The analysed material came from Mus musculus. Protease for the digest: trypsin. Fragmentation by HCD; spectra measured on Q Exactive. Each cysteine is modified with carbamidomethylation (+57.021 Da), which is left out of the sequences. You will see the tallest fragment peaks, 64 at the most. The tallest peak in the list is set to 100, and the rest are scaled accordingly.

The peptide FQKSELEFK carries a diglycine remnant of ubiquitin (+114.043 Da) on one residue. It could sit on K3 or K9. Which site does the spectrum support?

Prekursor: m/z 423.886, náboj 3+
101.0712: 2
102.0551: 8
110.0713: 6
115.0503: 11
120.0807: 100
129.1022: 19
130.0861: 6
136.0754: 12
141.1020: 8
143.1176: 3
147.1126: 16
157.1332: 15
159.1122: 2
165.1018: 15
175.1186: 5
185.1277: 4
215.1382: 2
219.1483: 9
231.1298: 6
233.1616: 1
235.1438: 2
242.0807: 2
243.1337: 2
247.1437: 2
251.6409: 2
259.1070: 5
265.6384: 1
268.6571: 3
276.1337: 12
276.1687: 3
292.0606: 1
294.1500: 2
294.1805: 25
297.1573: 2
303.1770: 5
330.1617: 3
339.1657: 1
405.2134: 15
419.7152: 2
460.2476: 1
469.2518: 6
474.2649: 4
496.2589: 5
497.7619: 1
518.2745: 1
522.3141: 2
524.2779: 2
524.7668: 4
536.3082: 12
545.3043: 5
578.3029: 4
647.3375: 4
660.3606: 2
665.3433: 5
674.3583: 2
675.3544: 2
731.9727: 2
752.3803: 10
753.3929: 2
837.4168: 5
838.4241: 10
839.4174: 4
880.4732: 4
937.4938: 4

Ion(s) y1 at 147.1126, y2 at 294.1805 and y4 at 536.3082: match for K3, no match for K9. The modification is on K3: FQK(gg)SELEFK.

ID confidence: 99%
Peak labels:
101.0712	imm(Q)
102.0551	imm(E)
120.0807	imm(F)
129.1022	y1-H2O
130.0861	y1-NH3
147.1126	y1
215.1382	EL-CO internal
243.1337	EL internal
259.1070	b2-NH3
268.6571	y4(2+)
276.1337	b2
276.1687	y2-H2O
294.1500	b4-H2O(2+)
294.1805	y2
405.2134	y3-H2O
497.7619	y7(2+)
518.2745	b3
536.3082	y4
647.3375	y5-H2O
665.3433	y5
752.3803	y6